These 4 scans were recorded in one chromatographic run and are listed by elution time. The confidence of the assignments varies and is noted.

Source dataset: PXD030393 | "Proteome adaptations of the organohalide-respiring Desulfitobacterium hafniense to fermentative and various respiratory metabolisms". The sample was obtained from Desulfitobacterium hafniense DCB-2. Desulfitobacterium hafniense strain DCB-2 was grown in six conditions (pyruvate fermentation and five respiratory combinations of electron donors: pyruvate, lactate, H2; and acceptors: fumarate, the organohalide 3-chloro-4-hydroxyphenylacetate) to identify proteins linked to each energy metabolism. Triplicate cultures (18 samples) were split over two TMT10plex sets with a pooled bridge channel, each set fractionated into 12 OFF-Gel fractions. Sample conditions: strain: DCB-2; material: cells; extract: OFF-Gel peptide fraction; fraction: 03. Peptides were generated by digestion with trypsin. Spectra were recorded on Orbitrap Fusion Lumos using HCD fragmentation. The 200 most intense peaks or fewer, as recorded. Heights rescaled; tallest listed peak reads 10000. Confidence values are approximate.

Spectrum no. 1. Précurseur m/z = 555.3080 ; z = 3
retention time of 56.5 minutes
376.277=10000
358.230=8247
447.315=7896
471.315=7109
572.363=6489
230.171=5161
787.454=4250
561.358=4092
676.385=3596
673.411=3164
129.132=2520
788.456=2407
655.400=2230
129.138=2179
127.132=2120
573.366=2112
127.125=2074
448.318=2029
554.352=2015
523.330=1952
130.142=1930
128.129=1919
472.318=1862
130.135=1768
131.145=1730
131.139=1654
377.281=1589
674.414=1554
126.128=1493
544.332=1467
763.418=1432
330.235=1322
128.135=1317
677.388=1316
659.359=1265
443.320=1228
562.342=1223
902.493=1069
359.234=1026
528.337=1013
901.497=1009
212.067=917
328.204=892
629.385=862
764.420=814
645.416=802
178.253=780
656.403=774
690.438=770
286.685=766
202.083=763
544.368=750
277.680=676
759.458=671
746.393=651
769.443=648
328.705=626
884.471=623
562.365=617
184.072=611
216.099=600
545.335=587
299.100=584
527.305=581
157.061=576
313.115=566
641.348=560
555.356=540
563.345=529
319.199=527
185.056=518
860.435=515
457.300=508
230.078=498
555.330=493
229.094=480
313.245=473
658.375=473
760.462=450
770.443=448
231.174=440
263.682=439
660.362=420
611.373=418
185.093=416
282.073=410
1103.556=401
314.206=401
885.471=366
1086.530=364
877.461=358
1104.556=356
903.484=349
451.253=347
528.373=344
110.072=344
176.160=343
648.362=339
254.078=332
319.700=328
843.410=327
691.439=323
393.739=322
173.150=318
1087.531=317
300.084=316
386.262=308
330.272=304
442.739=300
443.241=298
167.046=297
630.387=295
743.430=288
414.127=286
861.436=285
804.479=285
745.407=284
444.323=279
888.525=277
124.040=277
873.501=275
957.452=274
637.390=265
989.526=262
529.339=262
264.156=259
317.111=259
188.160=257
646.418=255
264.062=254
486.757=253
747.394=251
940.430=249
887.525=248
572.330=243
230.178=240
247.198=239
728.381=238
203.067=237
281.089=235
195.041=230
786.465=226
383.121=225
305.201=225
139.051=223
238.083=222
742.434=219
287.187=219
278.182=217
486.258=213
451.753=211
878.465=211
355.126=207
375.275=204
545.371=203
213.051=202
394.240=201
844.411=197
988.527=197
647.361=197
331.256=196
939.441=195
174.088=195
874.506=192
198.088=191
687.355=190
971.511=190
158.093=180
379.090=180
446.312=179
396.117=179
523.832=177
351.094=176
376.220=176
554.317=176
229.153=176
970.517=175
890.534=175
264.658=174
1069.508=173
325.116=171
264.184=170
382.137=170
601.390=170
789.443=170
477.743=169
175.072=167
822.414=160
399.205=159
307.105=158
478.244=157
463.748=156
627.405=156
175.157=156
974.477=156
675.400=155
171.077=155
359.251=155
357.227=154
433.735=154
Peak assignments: 126.128 [reporter] | 127.125 [reporter] | 127.132 [reporter] | 128.129 [reporter] | 128.135 [reporter] | 129.132 [reporter] | 129.138 [reporter] | 130.135 [reporter] | 130.142 [reporter] | 131.139 [reporter] | 131.145 [reporter] | 174.088 [internal NS-CO] | 175.072 [internal SN(+0.98)-CO] | 184.072 [internal NS-H2O] | 185.056 [internal SN(+0.98)-H2O] | 198.088 [internal TN-H2O] | 202.083 [internal NS] | 203.067 [internal SN(+0.98)] | 216.099 [internal TN] | 229.094 [internal NN] | 230.078 [internal N(+0.98)N] | 230.171 [intact tag] | 231.174 [intact tag+i] | 299.100 [internal NSN(+0.98)-H2O] | 317.111 [internal NSN(+0.98)] | 330.235 [a1] | 358.230 [b1] | 359.234 [b1+i] | 359.251 [y1-NH3] | 376.277 [y1] | 377.281 [y1+i] | 443.320 [a2] | 444.323 [a2+i] | 447.315 [y2] | 448.318 [y2+i] | 471.315 [b2] | 472.318 [b2+i] | 544.332 [y3-NH3] | 544.368 [a3] | 545.335 [y3-NH3+i] | 545.371 [a3+i] | 561.358 [y3] | 562.365 [y3+i] | 572.363 [b3] | 573.366 [b3+i] | 645.416 [a4] | 646.418 [a4+i] | 655.400 [b4-H2O] | 656.403 [b4-H2O+i] | 658.375 [y4-H2O] | 659.359 [y4-NH3] | 660.362 [y4-NH3+i] | 673.411 [b4] | 674.414 [b4+i] | 676.385 [y4] | 677.388 [y4+i] | 745.407 [y5-H2O] | 746.393 [y5-NH3] | 747.394 [y5-NH3+i] | 759.458 [a5] | 760.462 [a5+i] | 763.418 [y5] | 764.420 [y5+i] | 769.443 [b5-H2O] | 770.443 [b5-H2O+i] | 787.454 [b5] | 788.456 [b5+i] | 860.435 [y6-NH3] | 861.436 [y6-NH3+i] | 873.501 [a6] | 874.506 [a6+i] | 877.461 [y6] | 878.465 [y6+i] | 884.471 [b6-NH3] | 885.471 [b6-NH3+i] | 901.497 [b6] | 902.493 [b6+i] | 970.517 [b7-H2O] | 971.511 [b7-NH3] | 974.477 [y7-NH3] | 988.527 [b7] | 1086.530 [b8-NH3] | 1087.531 [b8-NH3+i] | 1103.556 [b8] | 1104.556 [b8+i]
Candidate: (+229.16)-QLTTNNSN(+0.98)NAK(+229.16)
Estimated confidence: highly likely
Not ruled out: n/a
PTMs: a TMT 6/10/11-plex tag on the N-terminus, deamidation on N8 and a TMT 6/10/11-plex tag on K11
Error: +4.7 ppm
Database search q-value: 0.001
Organism: Desulfitobacterium hafniense

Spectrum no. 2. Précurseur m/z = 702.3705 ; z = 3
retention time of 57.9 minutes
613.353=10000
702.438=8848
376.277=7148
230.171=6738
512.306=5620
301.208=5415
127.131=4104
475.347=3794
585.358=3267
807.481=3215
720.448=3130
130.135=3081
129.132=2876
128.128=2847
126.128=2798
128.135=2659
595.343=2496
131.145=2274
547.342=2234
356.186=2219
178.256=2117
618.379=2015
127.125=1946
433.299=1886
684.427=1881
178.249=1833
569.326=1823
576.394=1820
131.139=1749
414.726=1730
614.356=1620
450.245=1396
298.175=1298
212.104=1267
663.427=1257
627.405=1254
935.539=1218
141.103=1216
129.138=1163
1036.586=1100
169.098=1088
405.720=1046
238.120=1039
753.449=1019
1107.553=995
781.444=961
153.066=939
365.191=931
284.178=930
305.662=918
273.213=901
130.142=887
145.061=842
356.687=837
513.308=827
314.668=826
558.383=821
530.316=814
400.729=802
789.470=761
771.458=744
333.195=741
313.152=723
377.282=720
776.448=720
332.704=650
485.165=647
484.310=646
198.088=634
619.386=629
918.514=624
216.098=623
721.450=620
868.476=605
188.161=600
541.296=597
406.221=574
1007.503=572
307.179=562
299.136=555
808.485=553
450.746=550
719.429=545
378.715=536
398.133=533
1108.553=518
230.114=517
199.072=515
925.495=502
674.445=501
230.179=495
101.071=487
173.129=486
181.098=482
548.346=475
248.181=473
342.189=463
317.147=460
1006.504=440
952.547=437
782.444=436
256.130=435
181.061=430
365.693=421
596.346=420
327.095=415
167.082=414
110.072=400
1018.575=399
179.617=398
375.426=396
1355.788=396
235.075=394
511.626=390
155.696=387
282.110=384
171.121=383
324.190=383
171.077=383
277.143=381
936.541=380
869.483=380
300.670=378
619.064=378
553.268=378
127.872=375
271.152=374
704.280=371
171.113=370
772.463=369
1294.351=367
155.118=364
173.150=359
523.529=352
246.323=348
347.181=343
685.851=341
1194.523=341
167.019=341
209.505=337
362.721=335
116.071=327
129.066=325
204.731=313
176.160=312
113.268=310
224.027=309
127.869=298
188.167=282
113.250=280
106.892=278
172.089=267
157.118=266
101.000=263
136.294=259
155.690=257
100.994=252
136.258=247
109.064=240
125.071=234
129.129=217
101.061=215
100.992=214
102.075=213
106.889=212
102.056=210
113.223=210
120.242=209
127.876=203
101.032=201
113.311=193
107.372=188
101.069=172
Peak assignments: 110.072 [Imm-H] | 126.128 [reporter] | 127.125 [reporter] | 127.131 [reporter] | 128.128 [reporter] | 128.135 [reporter] | 129.129 [reporter] | 129.132 [reporter] | 129.138 [reporter] | 130.135 [reporter] | 130.142 [reporter] | 131.139 [reporter] | 131.145 [reporter] | 212.104 [internal GTA-H2O] | 230.114 [internal GTA] | 230.171 [intact tag] | 271.152 [b3^2] | 305.662 [b4-H2O^2] | 314.668 [b4^2] | 356.186 [b5-H2O^2] | 356.687 [b5-H2O^2+i] | 365.191 [b5^2] | 365.693 [b5^2+i] | 376.277 [y1] | 377.282 [y1+i] | 405.720 [b6-H2O^2] | 406.221 [b6-H2O^2+i] | 414.726 [b6^2] | 433.299 [y2] | 450.245 [b7^2] | 450.746 [b7^2+i] | 530.316 [y3-NH3] | 541.296 [b3] | 547.342 [y3] | 548.346 [y3+i] | 618.379 [y4] | 619.386 [y4+i] | 719.429 [y5] | 776.448 [y6] | 1006.504 [y8] | 1107.553 [y9] | 1108.553 [y9+i]
Candidate: (+229.16)-TGH(+15.99)STVAVTDDGTANGK(+229.16)
Estimated confidence: more likely than not
Not ruled out: n/a

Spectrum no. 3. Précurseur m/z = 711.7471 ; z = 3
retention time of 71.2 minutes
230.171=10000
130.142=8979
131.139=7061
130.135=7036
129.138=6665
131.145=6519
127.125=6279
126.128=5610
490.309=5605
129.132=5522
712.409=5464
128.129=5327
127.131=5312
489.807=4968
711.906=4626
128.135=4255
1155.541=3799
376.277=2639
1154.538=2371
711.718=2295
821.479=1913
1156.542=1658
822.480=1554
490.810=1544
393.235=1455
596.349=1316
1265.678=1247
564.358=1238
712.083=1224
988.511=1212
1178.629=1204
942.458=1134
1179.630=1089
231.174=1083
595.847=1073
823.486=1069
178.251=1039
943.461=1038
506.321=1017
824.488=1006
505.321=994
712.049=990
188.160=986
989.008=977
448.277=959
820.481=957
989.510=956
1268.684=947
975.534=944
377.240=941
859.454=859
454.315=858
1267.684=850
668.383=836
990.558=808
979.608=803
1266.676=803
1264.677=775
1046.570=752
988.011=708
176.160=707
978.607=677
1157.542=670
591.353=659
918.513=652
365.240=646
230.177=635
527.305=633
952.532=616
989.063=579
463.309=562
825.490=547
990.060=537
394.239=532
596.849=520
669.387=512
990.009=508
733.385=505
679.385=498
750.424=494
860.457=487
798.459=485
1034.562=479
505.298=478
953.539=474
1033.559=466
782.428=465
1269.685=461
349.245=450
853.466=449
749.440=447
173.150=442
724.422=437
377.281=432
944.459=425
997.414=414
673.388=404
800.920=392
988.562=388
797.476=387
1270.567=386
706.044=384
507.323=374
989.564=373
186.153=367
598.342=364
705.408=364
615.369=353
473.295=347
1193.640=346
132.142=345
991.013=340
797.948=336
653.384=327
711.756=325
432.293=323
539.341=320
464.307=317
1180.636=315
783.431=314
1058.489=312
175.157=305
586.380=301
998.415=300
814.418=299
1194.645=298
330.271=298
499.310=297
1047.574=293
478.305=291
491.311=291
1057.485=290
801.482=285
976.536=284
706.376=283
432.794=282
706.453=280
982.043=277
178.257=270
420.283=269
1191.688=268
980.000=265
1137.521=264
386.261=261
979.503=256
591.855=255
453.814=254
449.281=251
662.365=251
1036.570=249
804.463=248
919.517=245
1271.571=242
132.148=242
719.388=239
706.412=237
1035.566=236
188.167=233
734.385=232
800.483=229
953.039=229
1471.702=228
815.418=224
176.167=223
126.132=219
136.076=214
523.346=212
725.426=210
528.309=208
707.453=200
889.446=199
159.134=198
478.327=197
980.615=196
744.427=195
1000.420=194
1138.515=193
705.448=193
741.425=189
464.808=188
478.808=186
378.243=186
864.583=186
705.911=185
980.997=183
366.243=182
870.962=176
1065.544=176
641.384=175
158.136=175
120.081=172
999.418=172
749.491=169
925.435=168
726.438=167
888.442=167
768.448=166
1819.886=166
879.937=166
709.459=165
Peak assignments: 126.128 [reporter] | 126.132 [reporter] | 127.125 [reporter] | 127.131 [reporter] | 128.129 [reporter] | 128.135 [reporter] | 129.132 [reporter] | 129.138 [reporter] | 130.135 [reporter] | 130.142 [reporter] | 131.139 [reporter] | 131.145 [reporter] | 132.142 [reporter+i] | 132.148 [reporter+i] | 136.076 [Imm-Y] | 230.171 [intact tag] | 231.174 [intact tag+i] | 376.277 [y1] | 377.281 [y1+i] | 478.305 [b5^2] | 478.808 [b5^2+i] | 499.310 [a3] | 527.305 [b3] | 528.309 [b3+i] | 539.341 [y2] | 591.353 [b7^2] | 591.855 [b7^2+i] | 598.342 [b4] | 653.384 [y3] | 705.408 [b9^2] | 705.911 [b9^2+i] | 706.412 [y4-H2O] | 724.422 [y4] | 725.426 [y4+i] | 768.448 [y9^2] | 797.948 [b11^2] | 853.466 [y5] | 870.962 [b12-NH3^2] | 952.532 [y6] | 953.539 [y6+i] | 1178.629 [y8] | 1179.630 [y8+i] | 1180.636 [y8+2i]
Candidate: (+229.16)-PAEAK(+229.16)PEVEANYK(+229.16)
Estimated confidence: highly likely
Not ruled out: n/a
PTMs: a TMT 6/10/11-plex tag on the N-terminus, a TMT 6/10/11-plex tag on K5 and a TMT 6/10/11-plex tag on K13
Error: +5.1 ppm
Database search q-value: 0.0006
Organism: Desulfitobacterium hafniense

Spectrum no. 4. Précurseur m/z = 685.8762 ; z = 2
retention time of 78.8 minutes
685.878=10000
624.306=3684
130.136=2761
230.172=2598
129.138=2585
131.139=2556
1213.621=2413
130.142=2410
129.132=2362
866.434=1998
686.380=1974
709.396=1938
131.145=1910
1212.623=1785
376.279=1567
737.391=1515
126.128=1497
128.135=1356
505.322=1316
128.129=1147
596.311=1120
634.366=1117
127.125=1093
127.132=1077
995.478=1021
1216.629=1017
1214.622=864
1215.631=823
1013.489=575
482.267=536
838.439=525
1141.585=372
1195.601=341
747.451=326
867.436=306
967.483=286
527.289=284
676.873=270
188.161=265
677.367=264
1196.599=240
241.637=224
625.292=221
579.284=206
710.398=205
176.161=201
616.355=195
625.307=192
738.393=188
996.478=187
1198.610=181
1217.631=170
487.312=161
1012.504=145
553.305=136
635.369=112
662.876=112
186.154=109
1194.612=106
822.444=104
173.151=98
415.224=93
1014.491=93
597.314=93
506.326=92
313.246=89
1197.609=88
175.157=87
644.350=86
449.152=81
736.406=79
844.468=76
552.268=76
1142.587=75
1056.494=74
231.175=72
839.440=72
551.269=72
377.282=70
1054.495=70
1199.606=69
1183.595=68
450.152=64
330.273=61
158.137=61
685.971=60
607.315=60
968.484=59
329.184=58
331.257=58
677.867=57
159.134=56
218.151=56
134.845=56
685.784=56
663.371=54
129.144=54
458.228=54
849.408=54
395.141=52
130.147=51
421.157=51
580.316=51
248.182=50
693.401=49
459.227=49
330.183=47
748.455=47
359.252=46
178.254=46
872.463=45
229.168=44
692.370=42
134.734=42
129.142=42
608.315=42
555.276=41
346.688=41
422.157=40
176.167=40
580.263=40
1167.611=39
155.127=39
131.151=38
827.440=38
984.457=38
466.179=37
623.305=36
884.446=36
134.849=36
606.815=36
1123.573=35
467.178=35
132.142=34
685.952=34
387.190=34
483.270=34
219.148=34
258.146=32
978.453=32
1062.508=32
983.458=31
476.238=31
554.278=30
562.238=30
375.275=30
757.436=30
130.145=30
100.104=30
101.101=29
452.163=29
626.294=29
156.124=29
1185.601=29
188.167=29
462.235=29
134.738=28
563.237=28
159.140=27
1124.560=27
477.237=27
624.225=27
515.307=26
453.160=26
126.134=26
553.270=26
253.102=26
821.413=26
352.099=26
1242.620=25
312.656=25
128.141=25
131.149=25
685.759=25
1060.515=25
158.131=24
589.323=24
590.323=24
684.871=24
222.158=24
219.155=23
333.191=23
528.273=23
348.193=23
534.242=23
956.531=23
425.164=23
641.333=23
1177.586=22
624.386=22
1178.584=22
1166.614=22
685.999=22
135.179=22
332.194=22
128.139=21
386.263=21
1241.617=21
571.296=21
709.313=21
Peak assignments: 126.128 [reporter] | 126.134 [reporter] | 127.125 [reporter] | 127.132 [reporter] | 128.129 [reporter] | 128.135 [reporter] | 128.139 [reporter] | 128.141 [reporter] | 129.132 [reporter] | 129.138 [reporter] | 129.142 [reporter] | 129.144 [reporter] | 130.136 [reporter] | 130.142 [reporter] | 130.145 [reporter] | 130.147 [reporter] | 131.139 [reporter] | 131.145 [reporter] | 131.149 [reporter] | 131.151 [reporter] | 230.172 [intact tag] | 231.175 [intact tag+i] | 359.252 [y1-NH3] | 376.279 [y1] | 377.282 [y1+i] | 487.312 [y2-H2O] | 505.322 [y2] | 506.326 [y2+i] | 616.355 [y3-H2O] | 634.366 [y3] | 635.369 [y3+i] | 676.873 [p-H2O^2] | 677.367 [p-NH3^2] | 677.867 [p-NH3^2+i] | 685.878 [p^2] | 709.396 [a4] | 710.398 [a4+i] | 737.391 [b4] | 738.393 [b4+i] | 838.439 [a5] | 839.440 [a5+i] | 866.434 [b5] | 867.436 [b5+i] | 967.483 [a6] | 968.484 [a6+i] | 995.478 [b6] | 996.478 [b6+i]
Candidate: (+229.16)-W(+3.99)AM(+15.99)VEEK(+229.16)
Estimated confidence: highly likely
Not ruled out: n/a
PTMs: a TMT 6/10/11-plex tag on the N-terminus, oxidation to kynurenine on W1, oxidation on M3 and a TMT 6/10/11-plex tag on K7
Error: +4.5 ppm
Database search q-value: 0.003
Organism: Desulfitobacterium hafniense